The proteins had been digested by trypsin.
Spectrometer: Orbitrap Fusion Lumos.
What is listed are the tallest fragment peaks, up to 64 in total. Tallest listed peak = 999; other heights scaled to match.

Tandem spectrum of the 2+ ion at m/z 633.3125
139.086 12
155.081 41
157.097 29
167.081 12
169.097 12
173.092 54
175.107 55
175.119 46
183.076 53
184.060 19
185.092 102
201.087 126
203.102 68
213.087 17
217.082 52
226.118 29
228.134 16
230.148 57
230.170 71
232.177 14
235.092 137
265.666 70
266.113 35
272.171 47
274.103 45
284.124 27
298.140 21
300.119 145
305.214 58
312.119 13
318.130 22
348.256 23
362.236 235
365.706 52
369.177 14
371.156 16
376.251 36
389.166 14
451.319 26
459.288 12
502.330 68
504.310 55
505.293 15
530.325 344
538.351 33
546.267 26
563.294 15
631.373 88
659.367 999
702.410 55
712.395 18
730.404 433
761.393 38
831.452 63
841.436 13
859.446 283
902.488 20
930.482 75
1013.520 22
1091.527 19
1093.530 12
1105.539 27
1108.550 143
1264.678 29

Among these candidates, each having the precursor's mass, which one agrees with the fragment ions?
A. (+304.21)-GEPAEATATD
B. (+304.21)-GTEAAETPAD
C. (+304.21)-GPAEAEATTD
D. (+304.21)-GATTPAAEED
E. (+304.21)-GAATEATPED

Answer: C

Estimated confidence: secure
Peak assignments: 235.092 y2; 362.236 b1; 459.288 b2; 530.325 b3; 659.367 b4; 730.404 b5; 859.446 b6; 930.482 b7; 217.082 y2-H2O; 318.130 y3-H2O; 389.166 y4-H2O; 712.395 b5-H2O; 841.436 b6-H2O; 1013.520 b8-H2O; 502.330 a3; 631.373 a4; 702.410 a5; 831.452 a6; 902.488 a7; 155.081 int AT-H2O; 169.097 int PA; 173.092 int AT; 175.107 int TT-CO; 183.076 int AE-H2O; 185.092 int TT-H2O; 201.087 int AE; 203.102 int TT; 298.140 int PAE; 369.177 int PAEA; 305.214 whole tag